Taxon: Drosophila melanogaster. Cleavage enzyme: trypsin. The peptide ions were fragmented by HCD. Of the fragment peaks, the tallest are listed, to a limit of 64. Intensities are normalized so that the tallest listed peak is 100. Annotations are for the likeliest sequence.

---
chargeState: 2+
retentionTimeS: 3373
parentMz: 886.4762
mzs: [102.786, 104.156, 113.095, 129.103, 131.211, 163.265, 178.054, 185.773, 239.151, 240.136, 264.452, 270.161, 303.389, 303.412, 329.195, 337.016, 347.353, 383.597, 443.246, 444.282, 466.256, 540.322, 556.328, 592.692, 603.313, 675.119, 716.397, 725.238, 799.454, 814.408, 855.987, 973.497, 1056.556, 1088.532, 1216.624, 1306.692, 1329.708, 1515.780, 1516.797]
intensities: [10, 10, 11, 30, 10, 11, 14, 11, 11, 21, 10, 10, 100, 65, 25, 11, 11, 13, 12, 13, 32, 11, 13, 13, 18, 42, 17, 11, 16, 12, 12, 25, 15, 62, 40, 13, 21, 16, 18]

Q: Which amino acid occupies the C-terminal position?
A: R, that is, arginine.

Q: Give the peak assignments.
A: 329.195 [y3 +GPR] | 466.256 [y4 +H] | 603.313 [y5 +H] | 716.397 [y6 +L] | 973.497 [y8 +QE] | 1088.532 [y9 +D] | 1216.624 [y10 +K] | 1329.708 [y11 +L] | 1515.780 [y12 +W] | 443.246 [b3 +KQW] | 556.328 [b4 +L] | 799.454 [b6 +KD] | 1056.556 [b8 +QE] | 1306.692 [b10 +LH] | 239.151 [b2-H2O] | 240.136 [b2-NH3]

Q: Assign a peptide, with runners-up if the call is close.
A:
1. KQWLKDQELHHGPR 0.99

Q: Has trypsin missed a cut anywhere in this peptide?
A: Missed cleavage count: 2; located after K1 and K5.

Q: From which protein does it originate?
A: GM23292p (ND-B17, Q9V3W2), residues 40 to 53; the same sequence is also encoded elsewhere (other genes: 1).

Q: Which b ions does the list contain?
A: b3, b4, b6, b8 and b10.